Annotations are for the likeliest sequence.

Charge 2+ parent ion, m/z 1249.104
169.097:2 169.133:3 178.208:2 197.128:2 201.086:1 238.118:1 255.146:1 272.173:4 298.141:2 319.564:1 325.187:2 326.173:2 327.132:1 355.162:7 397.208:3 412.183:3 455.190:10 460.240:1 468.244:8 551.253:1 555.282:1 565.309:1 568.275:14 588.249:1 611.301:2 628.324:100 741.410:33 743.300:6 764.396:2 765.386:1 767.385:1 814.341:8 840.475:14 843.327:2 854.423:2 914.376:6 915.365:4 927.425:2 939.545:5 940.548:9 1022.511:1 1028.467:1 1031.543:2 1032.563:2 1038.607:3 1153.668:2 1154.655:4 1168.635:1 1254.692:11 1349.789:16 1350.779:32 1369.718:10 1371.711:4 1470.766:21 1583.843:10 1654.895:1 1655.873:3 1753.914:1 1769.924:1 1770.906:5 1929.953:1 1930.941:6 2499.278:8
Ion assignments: {"272.173": "y2 +PR", "460.240": "y4 +GM", "628.324": "y6 +PA", "741.410": "y7 +I", "840.475": "y8 +V", "939.545": "y9 +V", "1038.607": "y10 +V", "1254.692": "y12 +SE", "1369.718": "y13 +D", "1470.766": "y14 +T", "1583.843": "y15 +L", "1654.895": "y16 +A", "1769.924": "y17 +D", "1929.953": "y18 +C(+57.02)", "327.132": "b3 +(+43.01)-GPE", "455.190": "b4 +Q", "568.275": "b5 +L", "843.327": "b7 +C(+57.02)D", "914.376": "b8 +A", "255.146": "y2-NH3", "611.301": "y6-NH3", "551.253": "b5-NH3", "169.097": "int PA", "355.162": "int PEQ", "468.244": "int PEQL", "743.300": "int PEQLC(+57.02)D"}
Proposed sequence: (+43.01)-GPEQLC(+57.02)DALTDSEVVVIPAGMPR, 0.85
Calculated mass: 2496.1989 Da; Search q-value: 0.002; Protein: Malate dehydrogenase (LOC113495992, A0A7E5VRR1); Location: 87-109; Species: Trichoplusia ni; Order taken from the database: G1-E3, S12-E13, P18-A19, G20-M21, P22-R23

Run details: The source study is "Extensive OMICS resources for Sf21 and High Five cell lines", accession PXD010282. Species listed for the study: Spodoptera frugiperda and Trichoplusia ni. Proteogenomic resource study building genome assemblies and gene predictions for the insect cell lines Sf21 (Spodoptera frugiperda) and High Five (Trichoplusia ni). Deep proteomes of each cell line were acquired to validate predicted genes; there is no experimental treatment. Conditions of this sample: strain: High Five; material: cells; extract: tryptic peptides, high pH reversed-phase prefractionated; method: MaxQuant Andromeda peak list, HCD FTMS. The sample was digested using trypsin. These are deconvoluted peaks, so an ion of higher charge, the precursor included, can appear at its 1+ m/z.